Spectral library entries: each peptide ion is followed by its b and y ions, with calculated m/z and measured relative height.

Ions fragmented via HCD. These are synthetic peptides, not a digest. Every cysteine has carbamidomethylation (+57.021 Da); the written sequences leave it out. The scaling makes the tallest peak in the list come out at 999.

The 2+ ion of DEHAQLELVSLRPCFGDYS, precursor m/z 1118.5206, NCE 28
- 269.113:20 y2+
- 382.136:999 b3+
- 453.173:819 b4+
- 581.231:859 b5+
- 588.230:50 y5+
- 694.315:679 b6+
- 823.358:649 b7+
- 824.909:40 b14++
- 845.313:519 y7+
- 898.443:60 b15++
- 926.954:90 b16++
- 936.442:539 b8+
- 984.468:480 b17++
- 996.486:519 y17++
- 1001.415:360 y8+
- 1035.510:629 b9+
- 1061.007:130 y18++
- 1065.999:280 b18++
- 1114.499:160 y9+
- 1122.543:90 b10+
- 1201.531:809 y10+
- 1235.627:40 b11+
- 1300.599:280 y11+
- 1391.728:170 b12+
- 1413.683:180 y12+
- 1542.726:70 y13+

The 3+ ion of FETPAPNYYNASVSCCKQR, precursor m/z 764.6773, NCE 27
- 175.119:50 y1+
- 277.118:310 b2+
- 303.178:20 y2+
- 378.166:130 b3+
- 546.256:30 b5+
- 548.255:50 y9++
- 751.334:30 y5+
- 768.340:60 y12++
- 825.362:60 y13++
- 838.366:80 y6+
- 873.888:999 y14++
- 909.406:130 y15++
- 937.434:40 y7+
- 957.933:769 y16++
- 1008.457:230 y17++
- 1024.466:70 y8+
- 1095.503:60 y9+
- 1209.546:70 y10+
- 1372.610:40 y11+

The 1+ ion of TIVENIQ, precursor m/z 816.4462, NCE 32
- 147.076:689 y1+
- 215.139:999 b2+
- 260.160:579 y2+
- 314.207:500 b3+
- 443.250:290 b4+
- 557.293:390 b5+
- 670.377:290 b6+

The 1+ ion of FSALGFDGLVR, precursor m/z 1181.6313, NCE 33
- 175.119:240 y1+
- 235.108:10 b2+
- 274.187:30 y2+
- 306.145:30 b3+
- 387.271:20 y3+
- 444.293:999 y4+
- 476.250:20 b5+
- 559.320:30 y5+
- 623.319:10 b6+
- 706.388:10 y6+
- 738.346:10 b7+
- 763.410:30 y7+
- 795.367:20 b8+
- 876.494:20 y8+
- 908.451:10 b9+
- 947.531:20 y9+
- 1034.563:10 y10+

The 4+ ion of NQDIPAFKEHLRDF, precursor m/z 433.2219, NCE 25
- 166.086:100 y1+
- 243.109:50 b2+
- 358.136:40 b3+
- 388.205:60 y9+++
- 420.556:999 y10+++
- 437.214:20 y3+
- 458.251:120 y11+++
- 471.220:30 b4+
- 472.751:50 y7++
- 496.593:20 y12+++
- 546.285:170 y8++
- 550.298:40 y4+
- 581.804:170 y9++
- 630.330:509 y10++
- 686.872:10 y11++
- 687.357:30 y5+
- 816.400:30 y6+

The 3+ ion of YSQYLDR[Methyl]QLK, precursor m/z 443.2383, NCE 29
- 147.113:140 y1+
- 251.103:80 b2+
- 260.197:40 y2+
- 279.690:40 y4++
- 337.203:30 y5++
- 379.161:60 b3+
- 393.745:100 y6++
- 475.277:380 y7++
- 539.306:210 y8++
- 558.372:110 y4+
- 582.822:999 y9++
- 673.399:150 y5+
- 786.483:210 y6+
- 949.547:240 y7+

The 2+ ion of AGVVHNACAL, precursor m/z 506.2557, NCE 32
- 129.066:140 b2+
- 132.102:999 y1+
- 203.139:649 y2+
- 228.134:210 b3+
- 289.656:50 b6++
- 325.174:110 b7++
- 327.203:40 b4+
- 363.170:90 y3+
- 405.190:100 b8++
- 464.262:320 b5+
- 578.305:549 b6+
- 649.342:859 b7+
- 685.309:80 y6+
- 784.377:60 y7+
- 809.372:739 b8+
- 880.409:400 b9+
- 883.445:40 y8+
- 940.467:40 y9+

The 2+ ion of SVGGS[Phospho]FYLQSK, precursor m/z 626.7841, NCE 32
- 147.113:390 y1+
- 187.108:999 b2+
- 234.145:579 y2+
- 244.129:120 b3+
- 362.203:539 y3+
- 475.287:769 y4+
- 638.351:879 y5+
- 785.419:480 y6+
- 1066.460:929 y9+

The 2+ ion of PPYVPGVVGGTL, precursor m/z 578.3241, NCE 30
- 132.102:509 y1+
- 195.113:20 b2+
- 233.150:330 y2+
- 290.171:50 y3+
- 358.176:160 b3+
- 446.261:80 y5+
- 457.245:789 b4+
- 611.319:220 b6+
- 699.404:130 y8+
- 710.387:999 b7+
- 809.456:609 b8+
- 866.477:210 b9+
- 923.499:270 b10+
- 1024.546:160 b11+

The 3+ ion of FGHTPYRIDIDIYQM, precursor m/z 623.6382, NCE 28
- 150.058:250 y1+
- 278.117:80 y2+
- 342.156:50 b3+
- 443.204:90 b4+
- 544.270:40 b9++
- 600.812:40 b10++
- 658.325:999 b11++
- 714.867:699 b12++
- 796.399:180 b13++
- 860.428:80 b14++
- 1315.643:90 b11+
- 1428.727:50 b12+

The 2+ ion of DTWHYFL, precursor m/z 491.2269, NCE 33
- 132.102:999 y1+
- 217.082:270 b2+
- 279.170:260 y2+
- 540.220:859 b4+
- 579.293:130 y4+
- 703.283:819 b5+
- 765.372:240 y5+
- 850.352:170 b6+

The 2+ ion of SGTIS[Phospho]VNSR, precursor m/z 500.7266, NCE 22
- 145.061:30 b2+
- 175.119:20 y1+
- 246.108:270 b3+
- 359.193:120 b4+
- 378.176:90 y6++
- 428.700:110 y7++
- 642.261:999 y5+
- 755.345:250 y6+
- 856.392:40 y7+